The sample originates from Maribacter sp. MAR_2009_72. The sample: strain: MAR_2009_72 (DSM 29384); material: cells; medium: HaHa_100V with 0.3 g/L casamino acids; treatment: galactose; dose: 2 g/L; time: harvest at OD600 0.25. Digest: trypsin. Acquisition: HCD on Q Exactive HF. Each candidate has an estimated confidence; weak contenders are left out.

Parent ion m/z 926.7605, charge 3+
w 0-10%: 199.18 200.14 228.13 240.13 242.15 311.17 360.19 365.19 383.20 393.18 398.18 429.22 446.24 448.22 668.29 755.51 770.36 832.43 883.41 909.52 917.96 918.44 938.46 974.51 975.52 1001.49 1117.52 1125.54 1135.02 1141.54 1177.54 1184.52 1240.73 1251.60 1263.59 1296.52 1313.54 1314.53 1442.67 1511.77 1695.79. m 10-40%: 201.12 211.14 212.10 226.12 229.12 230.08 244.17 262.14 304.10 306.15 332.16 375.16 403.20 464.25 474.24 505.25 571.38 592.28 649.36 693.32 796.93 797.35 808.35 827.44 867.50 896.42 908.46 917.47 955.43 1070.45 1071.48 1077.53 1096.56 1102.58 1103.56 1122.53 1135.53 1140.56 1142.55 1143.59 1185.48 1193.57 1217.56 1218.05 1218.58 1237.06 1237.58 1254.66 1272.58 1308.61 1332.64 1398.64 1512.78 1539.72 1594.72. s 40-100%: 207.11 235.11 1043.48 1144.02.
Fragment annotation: 262.14 y2, 448.22 y3, 505.25 y4, 592.28 y5, 693.32 y6, 808.35 y7, 955.43 y8, 1070.45 y9, 1185.48 y10, 1313.54 y11, 1144.02 y19++, 1193.57 y20++, 1237.06 y21++, 1272.58 y22++, 235.11 b2, 306.15 b3, 393.18 b4, 1043.48 b18++, 1296.52 y11-NH3, 1135.02 y19-H2O++, 1135.53 y19-NH3++, 1263.59 y22-H2O++, 375.16 b4-H2O, 474.24 b5-H2O, 429.22 b8-NH3++, 207.11 a2, 383.20 int. PER, 1314.53 y11 isotope
Possible identities:
#1 YAASVPERPVTFFQN[Deamidated]DFDTSGWDK [very strong]
Modifications: deamidation on N15 | Calculated mass: 2777.2609 Da | Intensity explained: 40% | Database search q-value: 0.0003 | Order not shown by the fragments: Y1-A2, P6-F13, D23-K24